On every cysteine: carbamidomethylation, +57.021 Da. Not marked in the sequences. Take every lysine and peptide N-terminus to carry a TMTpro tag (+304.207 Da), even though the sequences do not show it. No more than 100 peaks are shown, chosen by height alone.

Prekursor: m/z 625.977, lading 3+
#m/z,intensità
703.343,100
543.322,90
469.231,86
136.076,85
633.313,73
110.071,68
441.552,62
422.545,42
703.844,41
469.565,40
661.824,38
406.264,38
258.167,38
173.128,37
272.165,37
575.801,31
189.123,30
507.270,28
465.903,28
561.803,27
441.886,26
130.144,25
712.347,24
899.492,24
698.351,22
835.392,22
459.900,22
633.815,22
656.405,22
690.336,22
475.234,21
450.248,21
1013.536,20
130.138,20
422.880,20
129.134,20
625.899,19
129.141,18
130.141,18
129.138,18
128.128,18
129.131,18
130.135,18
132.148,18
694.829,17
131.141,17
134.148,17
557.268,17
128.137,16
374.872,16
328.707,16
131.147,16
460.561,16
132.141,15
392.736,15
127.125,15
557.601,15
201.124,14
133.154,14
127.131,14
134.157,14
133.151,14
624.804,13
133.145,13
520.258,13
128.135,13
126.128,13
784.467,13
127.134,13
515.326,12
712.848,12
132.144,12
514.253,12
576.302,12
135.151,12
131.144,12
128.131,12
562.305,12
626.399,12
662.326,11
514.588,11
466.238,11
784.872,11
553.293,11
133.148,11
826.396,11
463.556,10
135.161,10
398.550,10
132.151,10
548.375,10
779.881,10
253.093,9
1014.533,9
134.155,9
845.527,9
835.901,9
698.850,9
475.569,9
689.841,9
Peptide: THIQDNHDGTYTVA
Estimated confidence: 0.99
Modifications: only the fixed ones
Matched intensity: 67%
Bond coverage: 11 of 13
Protein match: Filamin-A (FLNA, P21333)
Residues: 1594-1607
Organism: Homo sapiens
Peptide ends: one end was not made by the enzyme
Residues the ladder does not order: Y11-T12, V13-A14
Peak identities: 189.123 is y2; 406.264 is b1; 543.322 is b2; 272.165 is b2(2+); 656.405 is b3; 328.707 is b3(2+); 784.467 is b4; 392.736 is b4(2+); 899.492 is b5; 450.248 is b5(2+); 1013.536 is b6; 507.270 is b6(2+); 575.801 is b7(2+); 633.313 is b8(2+); 661.824 is b9(2+); 712.347 is b10(2+); 703.343 is b10-H2O(2+); 784.872 is b11-H2O(2+); 835.392 is b12-H2O(2+); 515.326 is a2; 173.128 is internal TV-CO; 201.124 is internal TV; 253.093 is internal HD; 110.071 is immonium H; 136.076 is immonium Y; 126.128 is reporter ion; 127.125 is reporter ion; 127.131 is reporter ion; 127.134 is reporter ion; 128.128 is reporter ion; 128.131 is reporter ion; 128.135 is reporter ion; 128.137 is reporter ion; 129.131 is reporter ion; 129.134 is reporter ion; 129.138 is reporter ion; 129.141 is reporter ion; 130.135 is reporter ion; 130.138 is reporter ion; 130.141 is reporter ion; 130.144 is reporter ion; 131.141 is reporter ion; 131.144 is reporter ion; 131.147 is reporter ion; 132.141 is reporter ion; 132.144 is reporter ion; 132.148 is reporter ion; 132.151 is reporter ion; 133.145 is reporter ion; 133.148 is reporter ion; 133.151 is reporter ion; 133.154 is reporter ion; 134.148 is reporter ion; 134.155 is reporter ion; 134.157 is reporter ion; 135.151 is reporter ion; 135.161 is reporter ion; 576.302 is b7(2+) iso1; 633.815 is b8(2+) iso1; 662.326 is b9(2+) iso1; 703.844 is b10-H2O(2+) iso1; 712.848 is b10(2+) iso1; 835.901 is b12-H2O(2+) iso1; 1014.533 is b6 iso1

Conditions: Sample origin: Homo sapiens. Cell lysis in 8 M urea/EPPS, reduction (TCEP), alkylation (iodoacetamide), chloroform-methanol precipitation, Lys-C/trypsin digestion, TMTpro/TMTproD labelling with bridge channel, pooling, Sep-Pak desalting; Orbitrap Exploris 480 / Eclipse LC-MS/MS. The sample: material: cells. Protein cleavage by trypsin. Peptide fragmentation: HCD.